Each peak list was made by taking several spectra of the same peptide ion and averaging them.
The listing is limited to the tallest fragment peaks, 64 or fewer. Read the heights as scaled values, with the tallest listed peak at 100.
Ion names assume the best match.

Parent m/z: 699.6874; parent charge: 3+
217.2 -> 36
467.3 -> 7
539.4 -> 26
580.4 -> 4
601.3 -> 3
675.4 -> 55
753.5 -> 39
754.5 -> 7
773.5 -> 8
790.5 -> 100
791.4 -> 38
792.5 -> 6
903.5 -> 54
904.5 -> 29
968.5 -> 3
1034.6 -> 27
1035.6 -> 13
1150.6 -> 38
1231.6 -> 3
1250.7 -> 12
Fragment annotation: {"790.5": "y15++", "753.5": "y7", "217.2": "a2", "754.5": "y7 13C", "968.5": "b9-H2O", "1231.6": "b12"}
Suggested sequence: MISGQEQPDSGTITL[+6.0201]GETVK
Confidence in the match: tentative, 60%
Alternative assignments: something unlisted (tentative, 40%)

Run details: The biological source of the sample is Escherichia coli. Fragmentation used: HCD. Fragment tolerance: 0.5 m/z.